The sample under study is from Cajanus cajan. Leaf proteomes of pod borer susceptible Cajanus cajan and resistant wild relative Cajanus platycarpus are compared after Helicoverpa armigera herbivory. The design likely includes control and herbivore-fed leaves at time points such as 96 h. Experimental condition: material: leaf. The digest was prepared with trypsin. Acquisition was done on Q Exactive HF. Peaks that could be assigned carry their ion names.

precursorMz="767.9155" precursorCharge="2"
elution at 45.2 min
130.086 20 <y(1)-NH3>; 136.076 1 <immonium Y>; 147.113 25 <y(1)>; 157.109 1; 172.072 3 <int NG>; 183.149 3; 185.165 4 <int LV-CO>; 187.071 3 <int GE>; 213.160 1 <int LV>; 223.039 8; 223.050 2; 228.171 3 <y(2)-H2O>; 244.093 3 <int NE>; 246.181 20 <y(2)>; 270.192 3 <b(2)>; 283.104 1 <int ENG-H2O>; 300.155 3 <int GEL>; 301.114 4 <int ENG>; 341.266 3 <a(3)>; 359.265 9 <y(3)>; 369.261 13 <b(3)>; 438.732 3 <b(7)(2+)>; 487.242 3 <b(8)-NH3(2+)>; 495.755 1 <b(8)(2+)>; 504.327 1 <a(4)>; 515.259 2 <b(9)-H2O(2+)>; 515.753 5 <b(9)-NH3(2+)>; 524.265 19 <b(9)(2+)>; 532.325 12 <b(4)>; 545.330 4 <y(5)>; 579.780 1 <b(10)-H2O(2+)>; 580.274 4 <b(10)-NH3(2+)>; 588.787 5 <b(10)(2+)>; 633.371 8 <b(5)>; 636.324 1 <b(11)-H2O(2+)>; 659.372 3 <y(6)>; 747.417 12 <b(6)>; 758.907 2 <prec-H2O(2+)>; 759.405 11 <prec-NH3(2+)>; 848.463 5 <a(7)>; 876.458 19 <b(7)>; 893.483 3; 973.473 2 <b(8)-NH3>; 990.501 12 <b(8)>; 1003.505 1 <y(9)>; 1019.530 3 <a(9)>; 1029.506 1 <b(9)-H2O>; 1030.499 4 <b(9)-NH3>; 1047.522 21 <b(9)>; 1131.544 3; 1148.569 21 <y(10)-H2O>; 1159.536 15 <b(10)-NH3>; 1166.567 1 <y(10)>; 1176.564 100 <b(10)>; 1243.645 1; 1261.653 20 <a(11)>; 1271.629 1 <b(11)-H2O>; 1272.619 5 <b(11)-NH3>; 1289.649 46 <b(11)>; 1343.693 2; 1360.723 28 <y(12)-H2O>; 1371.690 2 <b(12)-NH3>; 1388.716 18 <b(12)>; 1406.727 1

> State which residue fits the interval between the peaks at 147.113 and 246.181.
The difference is 99.068, which corresponds to valine (V), residue mass 99.068.

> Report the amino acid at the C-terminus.
Lysine, symbol K.

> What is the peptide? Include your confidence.
1. RLVYTNENGELVK	0.99